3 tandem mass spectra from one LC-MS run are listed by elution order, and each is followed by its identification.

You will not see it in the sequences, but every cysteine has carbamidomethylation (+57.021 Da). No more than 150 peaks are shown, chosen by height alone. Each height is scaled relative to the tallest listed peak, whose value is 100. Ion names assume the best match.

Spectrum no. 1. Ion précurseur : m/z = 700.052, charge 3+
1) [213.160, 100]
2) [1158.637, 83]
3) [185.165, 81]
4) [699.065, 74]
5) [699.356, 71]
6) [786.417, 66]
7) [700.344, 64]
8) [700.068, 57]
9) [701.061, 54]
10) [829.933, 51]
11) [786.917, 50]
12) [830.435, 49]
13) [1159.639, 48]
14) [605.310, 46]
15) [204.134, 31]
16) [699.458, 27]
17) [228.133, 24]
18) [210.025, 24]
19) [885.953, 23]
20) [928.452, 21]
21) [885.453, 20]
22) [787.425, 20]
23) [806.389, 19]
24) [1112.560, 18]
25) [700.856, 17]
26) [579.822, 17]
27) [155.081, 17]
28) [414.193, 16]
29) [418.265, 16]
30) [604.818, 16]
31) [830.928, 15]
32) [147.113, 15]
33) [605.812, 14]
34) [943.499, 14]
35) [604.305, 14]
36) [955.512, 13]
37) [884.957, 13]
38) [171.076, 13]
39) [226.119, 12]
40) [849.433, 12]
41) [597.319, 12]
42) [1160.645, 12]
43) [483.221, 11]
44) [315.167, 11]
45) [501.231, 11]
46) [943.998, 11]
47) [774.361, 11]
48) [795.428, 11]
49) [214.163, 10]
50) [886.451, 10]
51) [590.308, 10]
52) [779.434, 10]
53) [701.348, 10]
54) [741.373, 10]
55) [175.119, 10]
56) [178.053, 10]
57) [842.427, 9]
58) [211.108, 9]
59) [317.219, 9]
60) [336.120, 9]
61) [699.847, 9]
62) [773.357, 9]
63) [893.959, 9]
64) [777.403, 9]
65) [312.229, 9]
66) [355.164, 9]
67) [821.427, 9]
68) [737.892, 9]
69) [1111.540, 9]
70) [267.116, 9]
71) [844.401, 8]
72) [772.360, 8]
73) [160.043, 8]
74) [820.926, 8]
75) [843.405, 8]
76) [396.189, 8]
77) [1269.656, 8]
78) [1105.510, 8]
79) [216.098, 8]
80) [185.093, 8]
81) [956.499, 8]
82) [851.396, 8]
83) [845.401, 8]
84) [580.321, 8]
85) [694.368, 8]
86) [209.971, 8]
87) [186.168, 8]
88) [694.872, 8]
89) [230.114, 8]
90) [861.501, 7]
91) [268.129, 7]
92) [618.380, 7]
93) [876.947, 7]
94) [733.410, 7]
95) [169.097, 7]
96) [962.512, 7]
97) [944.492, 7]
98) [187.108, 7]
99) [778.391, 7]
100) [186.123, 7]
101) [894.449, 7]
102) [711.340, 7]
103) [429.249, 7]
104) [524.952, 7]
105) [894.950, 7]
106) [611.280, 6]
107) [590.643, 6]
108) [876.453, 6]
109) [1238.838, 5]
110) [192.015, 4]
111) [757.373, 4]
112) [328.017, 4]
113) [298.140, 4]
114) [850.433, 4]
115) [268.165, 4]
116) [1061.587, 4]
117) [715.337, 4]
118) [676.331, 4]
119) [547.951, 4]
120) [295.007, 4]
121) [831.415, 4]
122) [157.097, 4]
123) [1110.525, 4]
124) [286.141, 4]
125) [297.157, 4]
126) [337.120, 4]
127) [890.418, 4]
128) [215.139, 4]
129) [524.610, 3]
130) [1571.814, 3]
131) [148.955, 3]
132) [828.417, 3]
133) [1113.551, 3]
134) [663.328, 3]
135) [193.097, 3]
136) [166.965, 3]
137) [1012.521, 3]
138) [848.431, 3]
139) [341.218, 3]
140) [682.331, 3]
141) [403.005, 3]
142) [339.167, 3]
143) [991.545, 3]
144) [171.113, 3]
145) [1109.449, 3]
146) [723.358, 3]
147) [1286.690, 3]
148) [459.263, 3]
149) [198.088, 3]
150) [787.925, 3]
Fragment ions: y(1) (147.11) | SP-CO internal (157.10) | PA internal (169.10) | IG internal (171.11) | SP internal (185.09) | a(2) (185.17) | y(2)-H2O (186.12) | a(2) iso1 (186.17) | y(2)-NH3 (187.11) | QS-H2O internal (198.09) | y(2) (204.13) | b(2) (213.16) | b(2) iso1 (214.16) | TI internal (215.14) | QS internal (216.10) | QP internal (226.12) | VQ internal (228.13) | TQ internal (230.11) | PST-H2O internal (268.13) | PST internal (286.14) | QPA internal (297.16) | PAE internal (298.14) | b(3) (312.23) | VQS internal (315.17) | y(3) (317.22) | LVQ internal (341.22) | y(4) (418.27) | y(11)²⁺ (579.82) | y(11)²⁺ iso1 (580.32) | y(6) (618.38) | y(13)²⁺ (694.37) | y(13)²⁺ iso1 (694.87) | y(7) (733.41) | y(14)²⁺ (737.89) | y(15)-H2O²⁺ (777.40) | y(15)²⁺ (786.42) | y(15)²⁺ iso1 (786.92) | y(15)²⁺ iso2 (787.43) | y(15)²⁺ iso3 (787.93) | b(8)-NH3 (795.43) | y(16)-H2O²⁺ (820.93) | y(16)-H2O²⁺ iso1 (821.43) | y(16)²⁺ (829.93) | y(16)²⁺ iso1 (830.44) | y(8) (861.50) | y(17)-H2O²⁺ (884.96) | y(17)-NH3²⁺ (885.45) | y(17)-NH3²⁺ iso1 (885.95) | y(17)-NH3²⁺ iso2 (886.45) | y(17)²⁺ (893.96) | y(18)²⁺ (943.50) | y(18)²⁺ iso1 (944.00) | y(18)²⁺ iso2 (944.49) | y(10) (1061.59) | y(11) (1158.64) | y(11) iso1 (1159.64) | y(11) iso2 (1160.65) | y(12)-NH3 (1269.66) | y(12) (1286.69) | y(15) (1571.81)
Hits: {"VLVQSPSTQPAEKDTVTIGK": "confident, 99%"}

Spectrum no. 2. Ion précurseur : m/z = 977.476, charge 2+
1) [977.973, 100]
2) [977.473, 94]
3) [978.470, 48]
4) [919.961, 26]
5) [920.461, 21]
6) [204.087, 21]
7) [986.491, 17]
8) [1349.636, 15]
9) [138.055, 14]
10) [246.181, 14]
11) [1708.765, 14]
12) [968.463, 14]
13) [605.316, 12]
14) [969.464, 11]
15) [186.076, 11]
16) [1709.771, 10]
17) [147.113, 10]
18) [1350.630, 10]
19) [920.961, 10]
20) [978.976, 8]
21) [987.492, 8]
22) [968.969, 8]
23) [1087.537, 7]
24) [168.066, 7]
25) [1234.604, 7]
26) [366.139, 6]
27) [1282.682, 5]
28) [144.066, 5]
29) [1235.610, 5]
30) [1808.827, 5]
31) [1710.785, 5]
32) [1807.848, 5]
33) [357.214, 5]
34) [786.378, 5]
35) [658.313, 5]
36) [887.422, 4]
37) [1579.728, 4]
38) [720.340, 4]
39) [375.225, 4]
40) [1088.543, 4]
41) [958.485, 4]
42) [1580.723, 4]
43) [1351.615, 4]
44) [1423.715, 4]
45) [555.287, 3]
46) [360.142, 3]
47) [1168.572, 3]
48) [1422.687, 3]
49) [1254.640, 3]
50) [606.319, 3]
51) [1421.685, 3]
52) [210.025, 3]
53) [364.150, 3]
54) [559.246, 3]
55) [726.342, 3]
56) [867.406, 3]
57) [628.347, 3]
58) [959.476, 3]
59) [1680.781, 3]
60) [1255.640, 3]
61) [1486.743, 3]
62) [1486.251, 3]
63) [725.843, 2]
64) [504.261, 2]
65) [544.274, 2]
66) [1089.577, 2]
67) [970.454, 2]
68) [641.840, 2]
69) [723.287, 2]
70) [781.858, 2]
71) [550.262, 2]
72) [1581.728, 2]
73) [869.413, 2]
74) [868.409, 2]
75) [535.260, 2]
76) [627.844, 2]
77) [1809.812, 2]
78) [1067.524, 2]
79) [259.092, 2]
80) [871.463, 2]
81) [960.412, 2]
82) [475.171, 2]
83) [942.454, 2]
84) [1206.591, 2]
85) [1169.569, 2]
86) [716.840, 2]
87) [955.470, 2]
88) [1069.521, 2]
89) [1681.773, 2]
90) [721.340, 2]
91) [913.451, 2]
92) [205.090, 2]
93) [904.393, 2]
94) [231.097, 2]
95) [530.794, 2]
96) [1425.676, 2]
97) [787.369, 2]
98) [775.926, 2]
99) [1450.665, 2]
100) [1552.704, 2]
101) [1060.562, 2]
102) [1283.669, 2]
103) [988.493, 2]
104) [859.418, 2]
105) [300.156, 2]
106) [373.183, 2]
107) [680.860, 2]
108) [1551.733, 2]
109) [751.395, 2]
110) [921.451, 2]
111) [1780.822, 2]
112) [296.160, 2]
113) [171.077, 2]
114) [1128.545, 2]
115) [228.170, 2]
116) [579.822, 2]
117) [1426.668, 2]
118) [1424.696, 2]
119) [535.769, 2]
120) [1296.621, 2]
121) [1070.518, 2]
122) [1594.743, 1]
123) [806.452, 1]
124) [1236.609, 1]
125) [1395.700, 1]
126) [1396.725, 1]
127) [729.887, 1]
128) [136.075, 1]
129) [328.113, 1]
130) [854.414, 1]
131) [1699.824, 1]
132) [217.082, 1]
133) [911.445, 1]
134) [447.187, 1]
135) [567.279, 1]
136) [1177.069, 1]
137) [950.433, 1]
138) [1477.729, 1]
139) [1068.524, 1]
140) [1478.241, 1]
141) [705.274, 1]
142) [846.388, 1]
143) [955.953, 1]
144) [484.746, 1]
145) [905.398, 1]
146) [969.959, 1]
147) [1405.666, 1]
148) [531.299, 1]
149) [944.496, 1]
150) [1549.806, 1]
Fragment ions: y(1) (147.11) | b(2) (217.08) | y(2)-H2O (228.17) | TE internal (231.10) | y(2) (246.18) | EE internal (259.09) | y(3)-H2O (357.21) | TEE internal (360.14) | TFD internal (364.15) | b(3) (373.18) | y(3) (375.23) | DTEE internal (475.17) | b(9)-H2O²⁺ (484.75) | y(4) (504.26) | b(10)²⁺ (544.27) | b(5) (559.25) | y(5) (605.32) | y(5) iso1 (606.32) | b(6) (658.31) | b(13)-H2O²⁺ (716.84) | y(6) (720.34) | y(6) iso1 (721.34) | b(13)²⁺ (725.84) | b(13)²⁺ iso1 (726.34) | b(14)-NH3²⁺ (781.86) | b(7) (786.38) | y(7) (867.41) | y(7) iso1 (868.41) | b(8)-H2O (869.41) | b(8) (887.42) | y(16)-NH3²⁺ (911.45) | y(16)²⁺ (919.96) | y(16)²⁺ iso1 (920.46) | y(16)²⁺ iso2 (920.96) | y(8) (968.46) | y(8) iso1 (969.46) | precursor²⁺ (977.47) | precursor²⁺ iso1 (977.97) | precursor²⁺ iso2 (978.47) | precursor²⁺ iso3 (978.98) | b(9) (986.49) | b(9) iso1 (987.49) | b(9) iso2 (988.49) | y(9) (1067.52) | y(9) iso1 (1068.52) | b(10)-H2O (1069.52) | b(10)-H2O iso1 (1070.52) | b(10) (1087.54) | b(10) iso1 (1088.54) | y(10) (1168.57) | y(10) iso1 (1169.57) | b(11) (1234.60) | b(11) iso1 (1235.61) | b(11) iso2 (1236.61) | y(11) (1296.62) | b(12) (1349.64) | b(12) iso1 (1350.63) | y(12) (1395.70) | a(13) (1422.69) | b(13) (1450.67) | a(14) (1551.73) | b(14) (1579.73) | b(14) iso1 (1580.72) | b(14) iso2 (1581.73) | a(15) (1680.78) | a(15) iso1 (1681.77) | b(15) (1708.77) | b(15) iso1 (1709.77) | b(15) iso2 (1710.79) | b(16) (1807.85)
Hits: {"DTRGEVQTVTFDTEEVK": "confident, 99%"}

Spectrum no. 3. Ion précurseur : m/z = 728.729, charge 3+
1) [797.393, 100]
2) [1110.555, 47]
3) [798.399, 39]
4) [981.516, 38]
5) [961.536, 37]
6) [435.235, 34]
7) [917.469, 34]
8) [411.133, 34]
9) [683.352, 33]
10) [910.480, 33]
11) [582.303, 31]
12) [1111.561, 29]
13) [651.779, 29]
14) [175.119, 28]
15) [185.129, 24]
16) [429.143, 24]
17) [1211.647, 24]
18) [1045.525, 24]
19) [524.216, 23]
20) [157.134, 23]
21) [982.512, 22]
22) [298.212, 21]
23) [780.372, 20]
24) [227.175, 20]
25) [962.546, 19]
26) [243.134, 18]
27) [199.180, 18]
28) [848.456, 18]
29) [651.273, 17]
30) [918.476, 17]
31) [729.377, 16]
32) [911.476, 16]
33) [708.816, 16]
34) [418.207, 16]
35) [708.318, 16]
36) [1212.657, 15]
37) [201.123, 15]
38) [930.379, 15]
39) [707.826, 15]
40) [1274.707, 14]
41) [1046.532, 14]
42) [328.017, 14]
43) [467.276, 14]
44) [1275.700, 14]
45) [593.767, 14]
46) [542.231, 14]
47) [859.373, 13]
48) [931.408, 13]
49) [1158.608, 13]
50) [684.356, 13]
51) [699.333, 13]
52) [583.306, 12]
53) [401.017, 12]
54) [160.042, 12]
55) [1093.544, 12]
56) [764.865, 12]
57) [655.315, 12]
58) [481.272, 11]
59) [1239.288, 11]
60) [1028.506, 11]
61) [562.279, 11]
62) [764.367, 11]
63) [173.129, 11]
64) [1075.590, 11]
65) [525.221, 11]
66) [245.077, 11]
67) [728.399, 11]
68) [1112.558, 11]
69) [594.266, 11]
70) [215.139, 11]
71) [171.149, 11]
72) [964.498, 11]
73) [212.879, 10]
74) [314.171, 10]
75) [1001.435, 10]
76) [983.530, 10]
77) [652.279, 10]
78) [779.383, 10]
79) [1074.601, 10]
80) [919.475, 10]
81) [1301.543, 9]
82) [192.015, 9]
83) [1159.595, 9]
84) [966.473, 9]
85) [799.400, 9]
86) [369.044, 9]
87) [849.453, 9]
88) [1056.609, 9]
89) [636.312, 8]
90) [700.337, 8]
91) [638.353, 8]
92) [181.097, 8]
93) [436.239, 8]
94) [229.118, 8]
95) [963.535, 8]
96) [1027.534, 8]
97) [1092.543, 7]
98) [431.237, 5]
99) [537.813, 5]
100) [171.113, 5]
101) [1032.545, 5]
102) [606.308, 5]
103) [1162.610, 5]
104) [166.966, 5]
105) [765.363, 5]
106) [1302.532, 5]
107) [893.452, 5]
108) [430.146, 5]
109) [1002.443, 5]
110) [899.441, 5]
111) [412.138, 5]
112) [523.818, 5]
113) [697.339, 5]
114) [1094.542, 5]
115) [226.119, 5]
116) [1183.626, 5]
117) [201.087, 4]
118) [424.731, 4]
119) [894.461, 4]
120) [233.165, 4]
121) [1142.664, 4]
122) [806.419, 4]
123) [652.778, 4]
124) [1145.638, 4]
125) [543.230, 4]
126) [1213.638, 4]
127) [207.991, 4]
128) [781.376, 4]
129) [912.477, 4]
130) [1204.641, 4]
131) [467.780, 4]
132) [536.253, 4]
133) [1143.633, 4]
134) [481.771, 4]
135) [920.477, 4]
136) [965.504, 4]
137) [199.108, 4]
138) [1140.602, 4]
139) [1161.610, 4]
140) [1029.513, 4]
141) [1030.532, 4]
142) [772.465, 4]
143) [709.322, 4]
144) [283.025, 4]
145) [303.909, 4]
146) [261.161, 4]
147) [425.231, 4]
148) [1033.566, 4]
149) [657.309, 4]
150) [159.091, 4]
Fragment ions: y(1) (175.12) | IEA internal (314.17) | y(3)-NH3 (418.21) | b(7)²⁺ (424.73) | b(7)²⁺ iso1 (425.23) | y(3) (435.24) | y(3) iso1 (436.24) | b(8)²⁺ (481.27) | b(8)²⁺ iso1 (481.77) | b(9)²⁺ (537.81) | y(4) (582.30) | y(4) iso1 (583.31) | y(5) (683.35) | y(5) iso1 (684.36) | y(6)-H2O (779.38) | y(6)-NH3 (780.37) | y(6)-NH3 iso1 (781.38) | y(6) (797.39) | y(6) iso1 (798.40) | y(6) iso2 (799.40) | b(7) (848.46) | b(7) iso1 (849.45) | y(7)-NH3 (893.45) | y(7)-NH3 iso1 (894.46) | y(7) (910.48) | y(7) iso1 (911.48) | y(7) iso2 (912.48) | b(8) (961.54) | b(8) iso1 (962.55) | y(8)-NH3 (964.50) | y(8)-NH3 iso1 (965.50) | y(8) (981.52) | y(8) iso1 (982.51) | b(9)-H2O (1056.61) | y(9)-H2O (1092.54) | y(9)-NH3 (1093.54) | y(9)-NH3 iso1 (1094.54) | y(9) (1110.56) | y(9) iso1 (1111.56) | y(9) iso2 (1112.56) | b(11) (1274.71) | b(11) iso1 (1275.70)
Hits: {"KFTKVEDIIEAINTFPYR": "confident, 99%"}

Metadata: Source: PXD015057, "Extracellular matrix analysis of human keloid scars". Source species: Homo sapiens. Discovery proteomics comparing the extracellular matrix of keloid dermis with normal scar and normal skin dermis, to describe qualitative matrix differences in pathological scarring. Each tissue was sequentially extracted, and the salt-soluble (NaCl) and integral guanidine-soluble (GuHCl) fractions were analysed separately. Sample conditions: material: dermis (de-epithelialized skin); extract: 0.5 M sodium chloride (loosely bound ECM fraction). Peptides were produced with trypsin as the protease. The data come from Q Exactive.